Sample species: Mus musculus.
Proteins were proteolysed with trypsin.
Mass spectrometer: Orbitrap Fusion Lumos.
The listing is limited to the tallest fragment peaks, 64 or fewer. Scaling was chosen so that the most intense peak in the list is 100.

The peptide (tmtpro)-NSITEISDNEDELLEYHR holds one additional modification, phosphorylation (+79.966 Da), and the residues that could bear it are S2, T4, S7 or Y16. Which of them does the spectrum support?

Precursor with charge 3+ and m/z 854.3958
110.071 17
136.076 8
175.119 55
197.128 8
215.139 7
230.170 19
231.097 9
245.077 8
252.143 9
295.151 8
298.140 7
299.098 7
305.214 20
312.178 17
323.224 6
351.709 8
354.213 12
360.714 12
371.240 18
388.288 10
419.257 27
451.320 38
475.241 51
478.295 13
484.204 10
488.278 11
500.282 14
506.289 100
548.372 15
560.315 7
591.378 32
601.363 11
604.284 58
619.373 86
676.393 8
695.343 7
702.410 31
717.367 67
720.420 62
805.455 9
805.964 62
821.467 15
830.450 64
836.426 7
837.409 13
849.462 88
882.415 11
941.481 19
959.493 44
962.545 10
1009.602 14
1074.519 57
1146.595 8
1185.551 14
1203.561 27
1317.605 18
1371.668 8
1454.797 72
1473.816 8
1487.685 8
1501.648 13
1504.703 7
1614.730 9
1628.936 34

A modification at S7 accounts for b4 at 720.420, b5 at 849.462 and b6 at 962.545, whereas one at T4 does not. For b2 at 506.289, b3 at 619.373 and b5 at 849.462, S7 gives a match and placement on S2 gives none. y4 at 604.284, y5 at 717.367 and y6 at 830.450 will fit S7 but will not fit Y16. The peptide is (tmtpro)-NSITEIS(ph)DNEDELLEYHR; the site is S7.

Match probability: 99%
Peak labels: y1 = 175.119, y2 = 312.178, y3 = 475.241, y4 = 604.284, y5 = 717.367, y6 = 830.450, y7 = 959.493, y8 = 1074.519, y9 = 1203.561, y10 = 1317.605, b1 = 419.257, b2 = 506.289, b3 = 619.373, b4 = 720.420, b5 = 849.462, b6 = 962.545, y2-NH3 = 295.151, y7-H2O = 941.481, y9-H2O = 1185.551, y12-H3PO4 = 1501.648, y13-H3PO4 = 1614.730, b2-H2O = 488.278, b3-H2O = 601.363, b4-H2O = 702.410, b8-H3PO4 = 1146.595, b11-H3PO4 = 1504.703, a2 = 478.295, a3 = 591.378, a5 = 821.467, int IT-H2O = 197.128, int IT = 215.139, int TE = 231.097, int ED = 245.077, immonium H = 110.071, immonium Y = 136.076, cleaved tag = 305.214